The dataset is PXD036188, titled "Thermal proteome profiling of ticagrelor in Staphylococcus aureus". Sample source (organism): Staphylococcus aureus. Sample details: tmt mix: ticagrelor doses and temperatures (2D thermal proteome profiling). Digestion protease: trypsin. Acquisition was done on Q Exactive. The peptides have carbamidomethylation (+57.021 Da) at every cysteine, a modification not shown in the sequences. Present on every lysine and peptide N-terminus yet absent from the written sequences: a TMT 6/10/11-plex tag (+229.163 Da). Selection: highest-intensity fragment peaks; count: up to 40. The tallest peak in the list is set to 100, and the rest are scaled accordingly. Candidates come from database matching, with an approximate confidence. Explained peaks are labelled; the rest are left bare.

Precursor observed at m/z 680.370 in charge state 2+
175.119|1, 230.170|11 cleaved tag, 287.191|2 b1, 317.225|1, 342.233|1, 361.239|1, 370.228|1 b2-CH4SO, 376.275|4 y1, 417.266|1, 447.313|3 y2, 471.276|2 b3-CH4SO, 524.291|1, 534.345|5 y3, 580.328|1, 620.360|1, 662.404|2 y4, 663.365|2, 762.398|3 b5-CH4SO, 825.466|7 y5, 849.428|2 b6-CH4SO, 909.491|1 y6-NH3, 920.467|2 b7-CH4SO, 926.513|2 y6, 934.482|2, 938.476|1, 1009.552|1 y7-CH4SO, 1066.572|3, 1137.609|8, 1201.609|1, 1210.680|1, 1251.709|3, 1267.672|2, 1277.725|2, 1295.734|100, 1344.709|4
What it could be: {"GM(ox)TYQSAK": 0.90}
Mods: oxidation on M2
Molecular formula: C53[13C]8H100N12[15N]2O18S
Calculated mass: 1358.7270 Da
Intensity explained: 26%
Measured neutral mass: 1358.725 Da